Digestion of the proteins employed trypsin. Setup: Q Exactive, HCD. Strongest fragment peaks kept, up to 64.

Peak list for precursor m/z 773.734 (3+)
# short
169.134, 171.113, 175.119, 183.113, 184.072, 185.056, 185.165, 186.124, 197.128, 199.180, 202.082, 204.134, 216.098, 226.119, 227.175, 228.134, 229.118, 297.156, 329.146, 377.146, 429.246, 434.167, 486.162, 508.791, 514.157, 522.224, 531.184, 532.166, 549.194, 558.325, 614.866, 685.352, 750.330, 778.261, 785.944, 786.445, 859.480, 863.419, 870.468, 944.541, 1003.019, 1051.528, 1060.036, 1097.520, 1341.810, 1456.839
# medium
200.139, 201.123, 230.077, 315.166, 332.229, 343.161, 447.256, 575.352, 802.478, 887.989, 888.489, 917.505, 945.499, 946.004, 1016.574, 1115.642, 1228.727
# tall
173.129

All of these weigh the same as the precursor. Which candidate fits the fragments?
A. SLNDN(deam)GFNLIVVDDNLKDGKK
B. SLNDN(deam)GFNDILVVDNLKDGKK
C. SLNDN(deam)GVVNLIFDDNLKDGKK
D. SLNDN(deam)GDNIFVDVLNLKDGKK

The answer is SLNDN(deam)GFNDILVVDNLKDGKK, option B.

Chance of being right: 98%
Ion assignments: {"173.129": "a2", "183.113": "b2-H2O", "186.124": "int(GK)", "199.180": "int(IL-CO)", "200.139": "int(LN-CO)", "201.123": "b2", "202.082": "int(ND-CO)", "227.175": "int(IL)", "228.134": "int(LN)", "229.118": "int(DI)", "230.077": "int(ND)", "297.156": "b3-H2O", "315.166": "b3", "329.146": "int(VDN)", "332.229": "y3", "343.161": "int(LND)", "377.146": "int(FND)", "429.246": "y4-H2O", "434.167": "int(N(deam)GFN)", "447.256": "y4", "508.791": "y9++", "558.325": "y10++", "575.352": "y5", "614.866": "y11++", "785.944": "y14++", "786.445": "y14++ 13C", "802.478": "y7", "859.480": "y15++", "887.989": "y16++", "888.489": "y16++ 13C", "917.505": "y8", "945.499": "y17++", "946.004": "y17++ 13C", "1003.019": "y18++", "1016.574": "y9", "1051.528": "y19-NH3++", "1060.036": "y19++", "1115.642": "y10", "1228.727": "y11", "1341.810": "y12", "1456.839": "y13"}